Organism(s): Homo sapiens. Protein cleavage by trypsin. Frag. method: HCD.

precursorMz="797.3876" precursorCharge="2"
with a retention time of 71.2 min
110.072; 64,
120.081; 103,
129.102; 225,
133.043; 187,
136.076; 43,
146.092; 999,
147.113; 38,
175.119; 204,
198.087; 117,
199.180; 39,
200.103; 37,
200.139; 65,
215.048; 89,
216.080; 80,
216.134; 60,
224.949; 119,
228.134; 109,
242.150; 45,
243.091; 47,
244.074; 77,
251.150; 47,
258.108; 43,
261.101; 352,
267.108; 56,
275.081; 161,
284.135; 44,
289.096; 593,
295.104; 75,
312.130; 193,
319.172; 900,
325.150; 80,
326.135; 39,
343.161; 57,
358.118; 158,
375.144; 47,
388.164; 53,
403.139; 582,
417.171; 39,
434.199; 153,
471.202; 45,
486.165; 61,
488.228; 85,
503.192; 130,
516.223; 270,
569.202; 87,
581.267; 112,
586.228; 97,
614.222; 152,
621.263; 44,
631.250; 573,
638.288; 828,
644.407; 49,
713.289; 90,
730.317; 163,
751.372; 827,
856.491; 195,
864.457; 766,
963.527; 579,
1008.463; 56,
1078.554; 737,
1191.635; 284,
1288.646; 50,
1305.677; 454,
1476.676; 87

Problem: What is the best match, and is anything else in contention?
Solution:
1) [Carbamidomethyl]-AC[Carbamidomethyl]NLDVILGFDGSR, 85%

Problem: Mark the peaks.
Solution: 175.119 (y1), 319.172 (y3), 434.199 (y4), 581.267 (y5), 638.288 (y6), 751.372 (y7), 864.457 (y8), 963.527 (y9), 1078.554 (y10), 1191.635 (y11), 1305.677 (y12), 289.096 (b2), 403.139 (b3), 516.223 (b4), 631.250 (b5), 730.317 (b6), 417.171 (y4-NH3), 621.263 (y6-NH3), 1288.646 (y12-NH3), 614.222 (b5-NH3), 713.289 (b6-NH3), 261.101 (a2), 375.144 (a3), 488.228 (a4), 200.139 (internal NL-CO), 228.134 (internal NL), 275.081 (internal C[Carbamidomethyl]N), 343.161 (internal NLD), 388.164 (internal C[Carbamidomethyl]NL), 503.192 (internal C[Carbamidomethyl]NLD), 120.081 (imm F), 133.043 (imm C(cam))

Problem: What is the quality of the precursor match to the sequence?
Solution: By calculation the m/z is 797.3881, which means an error of -0.7 ppm.

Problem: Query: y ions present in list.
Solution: y1, y3, y4, y5, y6, y7, y8, y9, y10, y11 and y12.